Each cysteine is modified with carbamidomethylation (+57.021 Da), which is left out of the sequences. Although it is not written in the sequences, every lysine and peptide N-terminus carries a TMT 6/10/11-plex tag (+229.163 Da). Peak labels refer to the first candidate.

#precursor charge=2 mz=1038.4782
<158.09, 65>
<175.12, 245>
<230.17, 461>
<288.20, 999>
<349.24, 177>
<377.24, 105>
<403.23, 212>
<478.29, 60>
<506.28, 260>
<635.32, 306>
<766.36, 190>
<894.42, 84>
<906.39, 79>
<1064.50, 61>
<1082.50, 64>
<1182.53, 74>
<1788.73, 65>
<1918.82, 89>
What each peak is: y1 +R (175.12) | y2 +L (288.20) | y3 +D (403.23) | b1 +F (377.24) | b2 +E (506.28) | b3 +E (635.32) | b4 +M (766.36) | b5 +Q (894.42) | b7 +ST (1082.50) | y1-NH3 (158.09) | y8-NH3 (906.39) | b7-H2O (1064.50) | a1 (349.24) | a2 (478.29) | whole tag (230.17)
ID: FEEMQSTAGQYGDDLR (confidence 0.99)
PTMs: only the fixed ones; Formula: C85[13C]4H135N22[15N]O32S; Calculated mass: 2074.9469 Da; Precursor neutral mass: 2074.942 Da; Order not fixed by the main ion series: S6-T7, A8-D13

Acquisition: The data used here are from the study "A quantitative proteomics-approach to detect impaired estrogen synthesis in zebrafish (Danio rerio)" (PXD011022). Species of origin: Danio rerio. The sample: material: testis; time: 21 days exposure. Digested with trypsin. Mass spectrometer: Q Exactive.